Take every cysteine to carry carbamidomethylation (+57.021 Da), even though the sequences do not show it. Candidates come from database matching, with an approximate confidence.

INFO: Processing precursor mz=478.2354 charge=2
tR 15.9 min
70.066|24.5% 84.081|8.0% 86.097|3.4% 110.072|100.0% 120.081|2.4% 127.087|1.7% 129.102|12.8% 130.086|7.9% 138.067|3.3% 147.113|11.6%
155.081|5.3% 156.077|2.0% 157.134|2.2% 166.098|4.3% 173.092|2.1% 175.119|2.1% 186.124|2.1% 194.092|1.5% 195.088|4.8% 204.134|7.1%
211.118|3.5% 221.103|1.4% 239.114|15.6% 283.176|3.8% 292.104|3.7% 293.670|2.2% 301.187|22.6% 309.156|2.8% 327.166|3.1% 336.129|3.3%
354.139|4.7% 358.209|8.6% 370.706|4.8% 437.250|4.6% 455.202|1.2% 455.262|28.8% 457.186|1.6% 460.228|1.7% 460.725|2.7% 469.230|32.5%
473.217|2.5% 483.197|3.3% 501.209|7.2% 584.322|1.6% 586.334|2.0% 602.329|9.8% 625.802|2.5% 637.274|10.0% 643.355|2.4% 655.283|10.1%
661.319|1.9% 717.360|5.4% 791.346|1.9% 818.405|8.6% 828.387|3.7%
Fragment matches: imm. H 110.072, precursor-H2O^2 469.230, y5 455.262, imm. P 70.066, y3 301.187, b2 239.114, y1-H2O 129.102, y1 147.113, b6 655.283, b6-H2O 637.274, y6 602.329, y4 358.209, y8 818.405, imm. K-NH3 84.081, y1-NH3 130.086, b4 501.209, y2 204.134, y7 717.360, internal PG 155.081, b3 354.139, y3-H2O 283.176, a2 211.118, b4-H2O 483.197, b3-H2O 336.129, internal PGPG 309.156, a4 473.217, imm. F 120.081, y2-H2O 186.124, b8-H2O 791.346, internal PG-CO 127.087, b2-H2O 221.103
Best match: HTDFPGPGK
Certainty: 0.99
Modifications: none
Molecular formula: C43H62N12O13
Calculated monoisotopic mass: 954.4559 Da
Mass error: +0.3 ppm
Source protein: Cytochrome bc1 complex cytochrome b subunit (qcrB, Q0RFJ4)
Protein positions: 241-249
Neutral mass: 954.456 Da

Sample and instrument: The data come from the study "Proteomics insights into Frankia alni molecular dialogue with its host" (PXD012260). The sample derives from Frankia alni ACN14a. Proteins briefly run into SDS-PAGE, excised as a single band, trypsin-digested; peptides analysed by nanoLC-MS/MS on a Q Exactive HF. The sample: strain: ACN14a. Digestion of the proteins employed trypsin.